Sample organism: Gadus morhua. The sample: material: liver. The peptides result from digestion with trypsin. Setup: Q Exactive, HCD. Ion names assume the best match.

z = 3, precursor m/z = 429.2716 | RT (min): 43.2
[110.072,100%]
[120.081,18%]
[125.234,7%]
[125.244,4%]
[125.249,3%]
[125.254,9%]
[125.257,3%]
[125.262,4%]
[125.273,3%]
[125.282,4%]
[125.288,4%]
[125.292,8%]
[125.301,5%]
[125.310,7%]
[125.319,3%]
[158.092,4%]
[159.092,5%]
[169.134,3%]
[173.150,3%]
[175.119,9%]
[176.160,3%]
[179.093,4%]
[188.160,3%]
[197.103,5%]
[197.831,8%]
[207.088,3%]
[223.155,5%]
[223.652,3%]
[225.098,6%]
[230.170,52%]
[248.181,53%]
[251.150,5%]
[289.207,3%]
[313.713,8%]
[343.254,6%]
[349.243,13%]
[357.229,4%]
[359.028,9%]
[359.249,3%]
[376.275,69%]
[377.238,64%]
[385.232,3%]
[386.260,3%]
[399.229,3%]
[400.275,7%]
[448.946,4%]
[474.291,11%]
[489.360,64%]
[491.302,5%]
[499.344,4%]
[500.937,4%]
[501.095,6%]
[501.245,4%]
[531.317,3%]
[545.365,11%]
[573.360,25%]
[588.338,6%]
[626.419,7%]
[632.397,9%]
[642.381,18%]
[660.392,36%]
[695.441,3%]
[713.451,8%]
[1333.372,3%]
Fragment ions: 376.275: y1 | 489.360: y2 | 626.419: y3 | 313.713: y3++ | 713.451: y4 | 357.229: y4++ | 377.238: b1 | 474.291: b2 | 573.360: b3 | 660.392: b4 | 399.229: b5++ | 359.249: y1-NH3 | 695.441: y4-H2O | 642.381: b4-H2O | 349.243: a1 | 545.365: a3 | 632.397: a4 | 197.103: int(SH-CO) | 207.088: int(SH-H2O) | 223.155: int(HL-CO) | 225.098: int(SH) | 251.150: int(HL) | 110.072: Imm-H | 120.081: Imm-F | 230.170: cleaved tag
Putative peptide: [+229.1629]-FPVSHLK[+229.1629]
Estimated confidence: 99%
Next best: -
Formula: C56[13C]8H102N12[15N]2O13 | Cleavages seen: 6 of 6 | Observed mass: 1284.793 Da